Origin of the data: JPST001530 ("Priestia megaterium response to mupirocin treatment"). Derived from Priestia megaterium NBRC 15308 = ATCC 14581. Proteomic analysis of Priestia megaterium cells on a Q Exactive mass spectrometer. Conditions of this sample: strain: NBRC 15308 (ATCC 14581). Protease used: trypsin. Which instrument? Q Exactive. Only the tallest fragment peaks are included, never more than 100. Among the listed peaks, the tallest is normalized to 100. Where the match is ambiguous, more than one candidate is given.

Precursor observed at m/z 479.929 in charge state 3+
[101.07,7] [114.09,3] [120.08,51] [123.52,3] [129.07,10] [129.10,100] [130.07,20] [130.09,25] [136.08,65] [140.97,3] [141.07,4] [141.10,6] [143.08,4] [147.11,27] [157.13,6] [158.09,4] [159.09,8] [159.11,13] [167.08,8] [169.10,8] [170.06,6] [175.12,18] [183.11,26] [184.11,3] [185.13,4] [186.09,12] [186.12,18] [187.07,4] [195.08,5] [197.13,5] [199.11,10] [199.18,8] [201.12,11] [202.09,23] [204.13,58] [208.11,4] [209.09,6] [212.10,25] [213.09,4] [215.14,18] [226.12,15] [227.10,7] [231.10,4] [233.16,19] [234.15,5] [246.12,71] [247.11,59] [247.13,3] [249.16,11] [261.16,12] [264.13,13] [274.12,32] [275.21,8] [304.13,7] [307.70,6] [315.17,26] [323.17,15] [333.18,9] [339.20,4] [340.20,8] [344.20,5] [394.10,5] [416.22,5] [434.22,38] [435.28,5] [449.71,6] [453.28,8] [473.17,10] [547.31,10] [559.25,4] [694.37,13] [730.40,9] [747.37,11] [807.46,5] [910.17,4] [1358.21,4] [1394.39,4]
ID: QYPNKLFITEGK
Assignment confidence: 98%
Modifications: none
Theoretical neutral mass: 1436.7664 Da
Matched intensity: 46%
Bonds covered: 7 of 11
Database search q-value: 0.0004
Organism: Priestia megaterium
Precursor neutral mass: 1436.765 Da
Labelled peaks:
- y1, 147.11
- y2, 204.13
- y3, 333.18
- y4, 434.22
- y5, 547.31
- y6, 694.37
- y7, 807.46
- y1-H2O, 129.10
- y1-NH3, 130.09
- y2-H2O, 186.12
- y3-H2O, 315.17
- b2-H2O, 274.12
- a1, 101.07
- a2, 264.13
- int PNK, 340.20
- int PNKL, 453.28
- imm F, 120.08
- imm Y, 136.08